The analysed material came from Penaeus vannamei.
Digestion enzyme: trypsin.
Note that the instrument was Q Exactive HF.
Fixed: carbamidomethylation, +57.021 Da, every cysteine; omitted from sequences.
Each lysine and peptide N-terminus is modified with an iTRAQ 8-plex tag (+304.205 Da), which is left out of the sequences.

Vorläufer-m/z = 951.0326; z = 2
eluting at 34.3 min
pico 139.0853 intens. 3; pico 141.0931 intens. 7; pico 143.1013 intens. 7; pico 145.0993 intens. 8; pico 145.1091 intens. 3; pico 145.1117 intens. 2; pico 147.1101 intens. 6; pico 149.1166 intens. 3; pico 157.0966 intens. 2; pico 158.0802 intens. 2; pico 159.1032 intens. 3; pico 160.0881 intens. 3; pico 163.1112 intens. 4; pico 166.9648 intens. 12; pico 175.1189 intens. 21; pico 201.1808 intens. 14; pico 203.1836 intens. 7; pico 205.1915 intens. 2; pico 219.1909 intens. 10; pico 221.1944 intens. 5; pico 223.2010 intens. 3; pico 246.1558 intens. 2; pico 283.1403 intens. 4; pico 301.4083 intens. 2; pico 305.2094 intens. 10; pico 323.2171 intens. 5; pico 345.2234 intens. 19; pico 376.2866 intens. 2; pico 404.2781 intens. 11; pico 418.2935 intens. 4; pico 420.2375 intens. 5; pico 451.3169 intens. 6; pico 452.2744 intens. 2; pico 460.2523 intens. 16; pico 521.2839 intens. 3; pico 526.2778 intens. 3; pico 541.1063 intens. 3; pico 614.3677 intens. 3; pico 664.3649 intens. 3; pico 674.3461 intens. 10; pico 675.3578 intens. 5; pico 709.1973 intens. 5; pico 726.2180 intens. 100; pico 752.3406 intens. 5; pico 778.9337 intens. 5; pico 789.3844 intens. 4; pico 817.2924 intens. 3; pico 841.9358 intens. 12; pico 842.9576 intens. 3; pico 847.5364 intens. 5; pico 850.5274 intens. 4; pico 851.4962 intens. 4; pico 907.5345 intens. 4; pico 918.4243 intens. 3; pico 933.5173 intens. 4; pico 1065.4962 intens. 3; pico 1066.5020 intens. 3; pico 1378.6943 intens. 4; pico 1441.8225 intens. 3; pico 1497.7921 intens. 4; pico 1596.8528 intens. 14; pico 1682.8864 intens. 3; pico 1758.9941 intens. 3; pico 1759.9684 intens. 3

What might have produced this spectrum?
VKFEDVDDVAR (confidence 0.99)

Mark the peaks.
mz,ion
175.1189,y1
246.1558,y2
345.2234,y3
376.2866,a1
404.2781,b1
460.2523,y4
614.3677,b5++
674.3461,y6
778.9337,b8++
789.3844,y7
918.4243,y8
1065.4962,y9
1066.5020,y9 iso1
1441.8225,b7
1497.7921,y10

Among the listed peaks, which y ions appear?
y1, y2, y3, y4, y6, y7, y8, y9 and y10.

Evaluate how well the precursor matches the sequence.
Calculated m/z: 951.0331; error: -0.5 ppm.